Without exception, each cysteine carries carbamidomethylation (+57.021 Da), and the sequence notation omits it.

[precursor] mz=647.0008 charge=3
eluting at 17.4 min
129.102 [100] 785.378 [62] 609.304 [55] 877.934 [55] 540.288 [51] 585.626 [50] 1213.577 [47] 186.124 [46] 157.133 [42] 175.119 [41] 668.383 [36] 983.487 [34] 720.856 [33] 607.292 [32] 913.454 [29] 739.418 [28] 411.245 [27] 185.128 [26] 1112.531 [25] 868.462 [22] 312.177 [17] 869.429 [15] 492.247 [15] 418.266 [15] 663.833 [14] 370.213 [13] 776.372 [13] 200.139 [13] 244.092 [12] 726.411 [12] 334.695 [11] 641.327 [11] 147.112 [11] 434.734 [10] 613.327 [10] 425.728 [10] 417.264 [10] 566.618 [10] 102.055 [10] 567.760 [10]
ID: LAGKENITEDEAKEVHR
Confidence: 99%
PTMs: none | Elemental formula: C81H135N25O30 | Precursor error: -0.1 ppm | Backbone bonds with an ion: 16 of 16 | Taxon: Homo sapiens | Neutral mass: 1937.981 Da
Annotation:
| m/z | ion |
|---|---|
| 102.055 | imm. E |
| 157.133 | a_2 |
| 175.119 | y_1 |
| 185.128 | b_2 |
| 186.124 | int(GK) |
| 200.139 | int(AK) |
| 244.092 | int(EN) |
| 312.177 | y_2 |
| 334.695 | y_5^2 |
| 370.213 | y_6^2 |
| 411.245 | y_3 |
| 425.728 | y_7-H2O^2 |
| 434.734 | y_7^2 |
| 492.247 | y_8^2 |
| 540.288 | y_4 |
| 566.618 | y_14^3 |
| 585.626 | y_15^3 |
| 607.292 | y_10^2 |
| 609.304 | y_16^3 |
| 613.327 | b_6 |
| 641.327 | parent-NH3^3 |
| 663.833 | y_11^2 |
| 668.383 | y_5 |
| 720.856 | y_12^2 |
| 726.411 | b_7 |
| 739.418 | y_6 |
| 776.372 | y_13-H2O^2 |
| 785.378 | y_13^2 |
| 868.462 | y_7 |
| 869.429 | y_15-NH3^2 |
| 877.934 | y_15^2 |
| 913.454 | y_16^2 |
| 983.487 | y_8 |
| 1112.531 | y_9 |
| 1213.577 | y_10 |

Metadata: The sample was sourced from Homo sapiens. Sample details: material: right atrium biopsy; clinical group: mitral valve regurgitation; fraction: 10. Peptides were generated by digestion with trypsin. How were the spectra acquired? On Q Exactive, using HCD.